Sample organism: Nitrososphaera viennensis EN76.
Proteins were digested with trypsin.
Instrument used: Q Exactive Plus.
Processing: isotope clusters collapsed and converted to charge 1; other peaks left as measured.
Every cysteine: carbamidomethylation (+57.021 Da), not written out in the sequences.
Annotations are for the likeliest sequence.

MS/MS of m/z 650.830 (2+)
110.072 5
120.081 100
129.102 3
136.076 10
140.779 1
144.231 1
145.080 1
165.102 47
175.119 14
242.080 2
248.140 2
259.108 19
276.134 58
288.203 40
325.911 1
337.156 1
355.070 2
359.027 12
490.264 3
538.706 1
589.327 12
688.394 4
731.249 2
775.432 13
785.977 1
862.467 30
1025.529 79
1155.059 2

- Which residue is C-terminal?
  Arginine, i.e. R.

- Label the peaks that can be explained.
  120.081 (immonium F); 1025.529 (y9); 276.134 (b2); 288.203 (y2); 862.467 (y8); 259.108 (b2-NH3); 175.119 (y1); 775.432 (y7); 589.327 (y5); 136.076 (immonium Y); 688.394 (y6); 490.264 (y4); 248.140 (a2)

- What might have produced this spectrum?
  FQYSSVVSDIR
Estimated confidence: 99%
Other possibilities: nothing close